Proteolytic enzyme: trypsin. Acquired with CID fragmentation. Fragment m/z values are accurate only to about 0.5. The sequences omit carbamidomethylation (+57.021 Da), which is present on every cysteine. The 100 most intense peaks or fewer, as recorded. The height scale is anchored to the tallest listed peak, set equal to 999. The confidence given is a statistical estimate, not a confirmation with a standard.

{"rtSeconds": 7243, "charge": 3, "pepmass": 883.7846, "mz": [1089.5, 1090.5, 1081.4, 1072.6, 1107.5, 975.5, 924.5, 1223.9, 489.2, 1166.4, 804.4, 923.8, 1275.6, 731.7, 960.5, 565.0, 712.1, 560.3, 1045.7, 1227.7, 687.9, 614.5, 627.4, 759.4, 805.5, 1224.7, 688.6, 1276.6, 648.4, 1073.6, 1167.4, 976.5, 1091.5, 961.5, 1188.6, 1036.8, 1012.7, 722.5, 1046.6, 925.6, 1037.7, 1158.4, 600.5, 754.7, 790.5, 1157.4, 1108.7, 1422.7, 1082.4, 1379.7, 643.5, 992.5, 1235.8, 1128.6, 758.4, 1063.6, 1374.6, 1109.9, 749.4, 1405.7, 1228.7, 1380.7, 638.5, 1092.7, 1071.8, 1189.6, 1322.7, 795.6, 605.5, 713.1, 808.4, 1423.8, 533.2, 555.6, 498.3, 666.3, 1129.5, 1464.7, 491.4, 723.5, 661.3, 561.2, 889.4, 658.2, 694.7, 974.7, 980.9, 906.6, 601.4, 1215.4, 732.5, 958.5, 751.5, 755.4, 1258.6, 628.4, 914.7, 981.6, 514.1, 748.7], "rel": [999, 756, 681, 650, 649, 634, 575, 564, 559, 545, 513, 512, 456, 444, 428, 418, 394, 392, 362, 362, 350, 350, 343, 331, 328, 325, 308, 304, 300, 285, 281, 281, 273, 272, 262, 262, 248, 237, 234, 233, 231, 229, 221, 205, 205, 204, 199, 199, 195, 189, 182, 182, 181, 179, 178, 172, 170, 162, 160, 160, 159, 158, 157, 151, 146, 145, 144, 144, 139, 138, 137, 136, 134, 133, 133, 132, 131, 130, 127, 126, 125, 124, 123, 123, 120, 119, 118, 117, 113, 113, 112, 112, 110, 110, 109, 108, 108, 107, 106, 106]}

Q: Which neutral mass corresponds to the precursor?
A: Mass (neutral) 2648.332 Da, computed as (m/z − 1.00728) × 3.

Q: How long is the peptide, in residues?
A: It has 25 residues.

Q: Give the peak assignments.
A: [(1089.5, "y11"), (1090.5, "y11 M+1"), (1081.4, "b20^2+"), (975.5, "y10"), (924.5, "b8"), (1223.9, "b23^2+"), (489.2, "y5"), (1166.4, "b22^2+"), (804.4, "y8"), (923.8, "b17^2+"), (1275.6, "y13"), (731.7, "b13^2+"), (565.0, "b10^2+"), (712.1, "y14^2+"), (560.3, "y6"), (1045.7, "b19^2+"), (1227.7, "b11"), (687.9, "b12^2+"), (614.5, "b11^2+"), (627.4, "b5"), (805.5, "y8 M+1"), (1276.6, "y13 M+1"), (976.5, "y10 M+1"), (1188.6, "y12"), (722.5, "b13-18^2+"), (925.6, "b8 M+1"), (1422.7, "y14"), (1128.6, "b10"), (1374.6, "b12"), (1228.7, "b11 M+1"), (638.5, "y13^2+"), (1189.6, "y12 M+1"), (808.4, "b7-17"), (1423.8, "y14 M+1"), (498.3, "b4"), (1129.5, "b10 M+1"), (491.4, "b9^2+"), (561.2, "y6 M+1"), (628.4, "b5 M+1"), (981.6, "b9")]

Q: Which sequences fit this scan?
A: IRVEEPTVGM[Oxidation]VFSVNNGPFAGLDGK
Estimated probability: 99%

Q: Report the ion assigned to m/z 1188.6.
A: The ion y12 accounts for m/z 1188.6: the last 12 residues (VNNGPFAGLDGK), charge 1+.